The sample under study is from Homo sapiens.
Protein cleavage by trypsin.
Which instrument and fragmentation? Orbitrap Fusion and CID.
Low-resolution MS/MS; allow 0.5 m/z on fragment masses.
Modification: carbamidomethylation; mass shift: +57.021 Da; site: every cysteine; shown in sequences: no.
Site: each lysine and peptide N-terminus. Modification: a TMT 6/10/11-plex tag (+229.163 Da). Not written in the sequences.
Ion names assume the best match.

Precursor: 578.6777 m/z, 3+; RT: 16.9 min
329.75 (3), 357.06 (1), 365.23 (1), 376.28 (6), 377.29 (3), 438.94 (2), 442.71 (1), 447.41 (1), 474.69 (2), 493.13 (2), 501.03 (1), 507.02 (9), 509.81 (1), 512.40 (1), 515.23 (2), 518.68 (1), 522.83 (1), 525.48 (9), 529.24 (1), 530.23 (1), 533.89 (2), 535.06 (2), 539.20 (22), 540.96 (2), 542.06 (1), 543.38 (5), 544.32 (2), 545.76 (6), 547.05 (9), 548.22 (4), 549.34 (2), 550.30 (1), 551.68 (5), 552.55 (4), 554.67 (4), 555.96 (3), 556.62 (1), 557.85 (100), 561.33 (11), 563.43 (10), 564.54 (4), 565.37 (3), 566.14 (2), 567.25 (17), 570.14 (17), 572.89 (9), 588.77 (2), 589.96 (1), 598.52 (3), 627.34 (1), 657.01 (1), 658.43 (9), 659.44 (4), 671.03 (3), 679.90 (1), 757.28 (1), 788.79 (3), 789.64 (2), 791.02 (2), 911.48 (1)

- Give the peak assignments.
  376.28: y1; 539.20: b6²⁺ or y8²⁺; 543.38: y3-H2O; 561.33: y3; 572.89: precursor-H2O³⁺; 658.43: y4 or b2

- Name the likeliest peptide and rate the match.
  KAAM(ox)AEPNAK
How sure: 99%